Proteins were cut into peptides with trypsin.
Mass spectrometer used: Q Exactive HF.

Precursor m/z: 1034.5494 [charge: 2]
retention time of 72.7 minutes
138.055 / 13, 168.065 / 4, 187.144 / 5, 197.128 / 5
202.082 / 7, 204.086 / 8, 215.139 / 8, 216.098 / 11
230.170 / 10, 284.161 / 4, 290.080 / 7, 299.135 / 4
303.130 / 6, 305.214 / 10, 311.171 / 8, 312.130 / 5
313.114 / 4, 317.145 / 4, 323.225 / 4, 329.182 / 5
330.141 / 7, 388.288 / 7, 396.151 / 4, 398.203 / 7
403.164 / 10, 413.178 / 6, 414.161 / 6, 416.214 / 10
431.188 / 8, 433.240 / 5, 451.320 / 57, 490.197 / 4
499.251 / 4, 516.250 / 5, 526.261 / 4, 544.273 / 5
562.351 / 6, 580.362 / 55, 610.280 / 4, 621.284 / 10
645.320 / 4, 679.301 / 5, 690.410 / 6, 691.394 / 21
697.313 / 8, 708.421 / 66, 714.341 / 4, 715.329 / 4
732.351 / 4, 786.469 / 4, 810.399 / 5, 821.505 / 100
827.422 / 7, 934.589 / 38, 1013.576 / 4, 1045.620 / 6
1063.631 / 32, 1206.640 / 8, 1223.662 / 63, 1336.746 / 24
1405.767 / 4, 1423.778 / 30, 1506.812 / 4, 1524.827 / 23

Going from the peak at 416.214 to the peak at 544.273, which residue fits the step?
The residue mass of glutamine (Q) is 128.059, which matches the gap of 128.059.

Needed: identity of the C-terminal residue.
Lysine [K].

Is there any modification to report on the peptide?
Yes, the peptide has carbamidomethylation on C9 and a TMTpro tag on K15.

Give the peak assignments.
y4 = 821.505, y3 = 708.421, y7 = 1223.662, y1 = 451.320, y2 = 580.362, y5 = 934.589, y6 = 1063.631, y9 = 1423.778, y8 = 1336.746, y10 = 1524.827, y3-NH3 = 691.394, int TN = 216.098, int LC[Carbamidomethyl]E = 403.164, whole tag = 305.214, b4 = 416.214, b3-H2O = 311.171, b2 = 215.139, y7-NH3 = 1206.640, int TNSQ = 431.188, b4-H2O = 398.203, int NS = 202.082, int NSQ = 330.141, b8-H2O = 827.422, int C[Carbamidomethyl]E = 290.080, y3-H2O = 690.410, y6-H2O = 1045.620, y2-H2O = 562.351, int TNS = 303.130, b5 = 544.273, b3 = 329.182, int NSQ-H2O = 312.130, int LC[Carbamidomethyl]EI = 516.250, b2-H2O = 197.128, a2 = 187.144, int SQT = 317.145, b6 = 645.320, int SQT-H2O = 299.135, b7-H2O = 714.341, int SLC[Carbamidomethyl]E = 490.197, b5-H2O = 526.261, b7-NH3 = 715.329, y10-H2O = 1506.812, y9-H2O = 1405.767, b7 = 732.351

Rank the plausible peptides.
1. LTNSQTSLC[Carbamidomethyl]EILQEK[TMTpro] - near certain, 99%

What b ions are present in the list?
b2, b3, b4, b5, b6 and b7.